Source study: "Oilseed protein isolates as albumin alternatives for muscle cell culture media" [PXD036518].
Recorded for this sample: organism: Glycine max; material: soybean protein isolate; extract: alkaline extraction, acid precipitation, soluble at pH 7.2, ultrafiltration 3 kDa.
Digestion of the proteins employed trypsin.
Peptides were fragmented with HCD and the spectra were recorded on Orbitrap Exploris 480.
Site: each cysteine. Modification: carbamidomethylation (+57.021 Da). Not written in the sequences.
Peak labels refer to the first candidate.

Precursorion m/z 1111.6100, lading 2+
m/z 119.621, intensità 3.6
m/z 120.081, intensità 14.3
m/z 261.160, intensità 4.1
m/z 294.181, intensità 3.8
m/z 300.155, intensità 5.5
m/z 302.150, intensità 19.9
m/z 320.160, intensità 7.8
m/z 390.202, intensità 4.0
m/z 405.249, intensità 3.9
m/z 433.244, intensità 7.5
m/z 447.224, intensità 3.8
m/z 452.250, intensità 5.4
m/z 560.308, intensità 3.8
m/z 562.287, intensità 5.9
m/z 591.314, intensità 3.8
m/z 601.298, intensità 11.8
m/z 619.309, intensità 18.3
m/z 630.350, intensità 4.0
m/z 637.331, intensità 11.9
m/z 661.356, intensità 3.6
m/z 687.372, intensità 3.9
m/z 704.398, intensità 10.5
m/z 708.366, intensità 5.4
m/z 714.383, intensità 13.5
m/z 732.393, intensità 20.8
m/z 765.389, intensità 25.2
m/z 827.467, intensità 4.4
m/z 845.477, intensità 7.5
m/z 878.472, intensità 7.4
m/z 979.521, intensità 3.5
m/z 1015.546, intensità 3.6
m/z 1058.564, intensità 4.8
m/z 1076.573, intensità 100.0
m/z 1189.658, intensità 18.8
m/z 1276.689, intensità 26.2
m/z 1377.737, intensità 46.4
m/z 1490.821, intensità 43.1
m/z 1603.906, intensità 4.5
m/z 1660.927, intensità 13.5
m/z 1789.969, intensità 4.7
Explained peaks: y2 at 294.181, y4 at 452.250, y6 at 637.331, y7 at 708.366, y8 at 765.389, y9 at 878.472, y10 at 979.521, y11 at 1076.573, y12 at 1189.658, y13 at 1276.689, y14 at 1377.737, y15 at 1490.821, y16 at 1603.906, y17 at 1660.927, y18 at 1789.969, b3 at 320.160, b4 at 433.244, b5 at 562.287, b6 at 619.309, b7 at 732.393, b8 at 845.477, y11-H2O at 1058.564, b3-H2O at 302.150, b6-H2O at 601.298, b7-H2O at 714.383, b8-H2O at 827.467, b10-H2O at 1015.546, a4 at 405.249, a6 at 591.314, a7 at 704.398, internal FL at 261.160, internal LEG at 300.155, internal FLE at 390.202, internal FLEG at 447.224, imm. F at 120.081
Shortlist:
* ATFLEGIITSLPTLGAGQSAFK, 0.99
Mods: none; Molecular formula: C102H164N24O31; Calculated mass: 2221.1994 Da; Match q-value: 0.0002; Order taken from the database: A1-F3, G17-Q18, S19-A20, F21-K22